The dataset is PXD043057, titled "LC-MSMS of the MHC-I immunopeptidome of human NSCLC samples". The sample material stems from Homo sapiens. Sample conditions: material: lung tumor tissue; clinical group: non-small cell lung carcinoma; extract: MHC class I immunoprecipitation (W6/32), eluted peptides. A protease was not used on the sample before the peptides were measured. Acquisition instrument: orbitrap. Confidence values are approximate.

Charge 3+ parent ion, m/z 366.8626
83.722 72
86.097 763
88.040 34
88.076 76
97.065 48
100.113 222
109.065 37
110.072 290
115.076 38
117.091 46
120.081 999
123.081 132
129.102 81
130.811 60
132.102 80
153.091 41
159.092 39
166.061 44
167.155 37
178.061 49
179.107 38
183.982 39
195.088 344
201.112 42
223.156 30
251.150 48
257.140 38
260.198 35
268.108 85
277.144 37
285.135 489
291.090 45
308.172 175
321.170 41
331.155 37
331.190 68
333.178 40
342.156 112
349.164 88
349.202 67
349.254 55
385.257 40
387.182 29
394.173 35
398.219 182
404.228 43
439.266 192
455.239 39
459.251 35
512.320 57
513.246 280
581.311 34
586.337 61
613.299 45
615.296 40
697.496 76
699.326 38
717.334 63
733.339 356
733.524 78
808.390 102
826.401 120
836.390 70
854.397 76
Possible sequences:
- FHIDFGHIL	confident, 99%
Formula: C54H75N13O12
Calculated monoisotopic mass: 1097.5658 Da
Explained intensity: 63%
Bond coverage: 7 of 8
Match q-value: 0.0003
Peak labels: 86.097: imm. L/I; 88.040: imm. D; 110.072: imm. H; 120.081: imm. F; 132.102: y1; 195.088: GH internal; 223.156: HI-CO internal; 251.150: HI internal; 257.140: a2; 285.135: b2; 308.172: GHI internal; 342.156: FGH internal; 398.219: b3; 439.266: y4; 455.239: FGHI internal; 513.246: b4; 586.337: y5; 699.326: b6-H2O; 717.334: b6; 826.401: a7; 836.390: b7-H2O; 854.397: b7